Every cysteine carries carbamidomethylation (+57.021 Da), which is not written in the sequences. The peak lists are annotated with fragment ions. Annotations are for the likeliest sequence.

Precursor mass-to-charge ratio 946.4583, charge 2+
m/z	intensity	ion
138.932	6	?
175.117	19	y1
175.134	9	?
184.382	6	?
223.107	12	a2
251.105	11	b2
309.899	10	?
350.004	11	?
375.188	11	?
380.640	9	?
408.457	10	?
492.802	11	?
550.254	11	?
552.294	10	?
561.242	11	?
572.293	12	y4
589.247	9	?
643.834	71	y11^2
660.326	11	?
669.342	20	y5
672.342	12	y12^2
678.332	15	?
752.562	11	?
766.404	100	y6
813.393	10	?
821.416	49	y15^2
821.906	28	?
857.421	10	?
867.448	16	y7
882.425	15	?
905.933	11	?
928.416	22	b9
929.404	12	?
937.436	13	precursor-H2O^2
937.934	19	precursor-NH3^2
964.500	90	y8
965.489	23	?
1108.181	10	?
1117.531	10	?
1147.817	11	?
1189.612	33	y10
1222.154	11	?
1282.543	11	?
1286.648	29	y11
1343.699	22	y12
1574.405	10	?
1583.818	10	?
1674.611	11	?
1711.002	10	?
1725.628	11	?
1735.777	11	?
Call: YSPSNGPPQPTPPPHYR 0.99
Chemical formula: C86H122N24O25; Mass error: +0.4 ppm; Backbone bonds with an ion: 10 of 16

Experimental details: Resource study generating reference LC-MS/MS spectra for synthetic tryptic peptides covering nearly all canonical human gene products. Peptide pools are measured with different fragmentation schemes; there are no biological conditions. The sample: run type: standard. Peptides were fragmented with HCD. Source: synthetic peptides.